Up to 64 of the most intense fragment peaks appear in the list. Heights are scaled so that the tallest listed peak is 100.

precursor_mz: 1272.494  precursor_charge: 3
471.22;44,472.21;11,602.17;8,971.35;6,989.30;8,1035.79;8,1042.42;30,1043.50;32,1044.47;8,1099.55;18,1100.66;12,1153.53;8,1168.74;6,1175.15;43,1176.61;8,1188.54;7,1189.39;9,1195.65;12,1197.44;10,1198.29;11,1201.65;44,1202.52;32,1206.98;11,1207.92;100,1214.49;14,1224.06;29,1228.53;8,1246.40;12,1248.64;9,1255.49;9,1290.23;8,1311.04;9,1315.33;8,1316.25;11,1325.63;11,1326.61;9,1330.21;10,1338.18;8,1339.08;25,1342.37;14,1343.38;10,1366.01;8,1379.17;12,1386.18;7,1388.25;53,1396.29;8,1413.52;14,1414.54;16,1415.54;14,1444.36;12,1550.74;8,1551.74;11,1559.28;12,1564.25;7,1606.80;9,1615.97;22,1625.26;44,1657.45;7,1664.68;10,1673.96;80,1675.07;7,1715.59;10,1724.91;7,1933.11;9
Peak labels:
* 1198.29 = y10
* 1255.49 = y11 +G
* 1342.37 = y12 +S
* 1413.52 = y13 +A
* 1246.40 = y22^2+
* 471.22 = b2 +[TMT6plex]-LQ
* 1042.42 = b7
* 1099.55 = b8 +G
* 1325.63 = b10 +PE
* 1201.65 = b19^2+
* 971.35 = y9-98
* 1315.33 = y13-98
* 1396.29 = y13-17
* 1035.79 = y19-98^2+
* 1550.74 = b13-98
* 1188.54 = b20-98^2+
* 1228.53 = b20-18^2+
* 1444.36 = y14-98 or y26^2+
* 472.21 = b2 isotope
* 1100.66 = b8 isotope
* 1326.61 = b10 isotope
* 1343.38 = y12 isotope
Match: [TMT6plex]-LQPPS[Phospho]PLGPEGS[Phospho]VEES[Phospho]EAEASGEEEEGDGT[Phospho]PR (prob. 80%); or [TMT6plex]-LQPPS[Phospho]PLGPEGS[Phospho]VEES[Phospho]EAEAS[Phospho]GEEEEGDGTPR (prob. 10%)
The peaks do not settle the modification site.
Species: Homo sapiens
Neutral mass: 3814.460 Da

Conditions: The sample was taken from Homo sapiens. The study examines how short (3 h) amino acid withdrawal remodels the phosphoproteome of cytosolic and nuclear fractions of HEK293T cells. Fractionated samples from fed and starved cells were combined by TMT labelling, enriched for phosphopeptides and split into high-pH fractions. Experimental condition: strain: HEK293T; material: cells; extract: phosphopeptide enrichment (Fe-NTA); fraction: 2. Proteins were subjected to digestion with trypsin. For these measurements the instrument was Orbitrap Fusion Lumos and fragmentation was done by CID. Fragment tolerance: 0.5 m/z.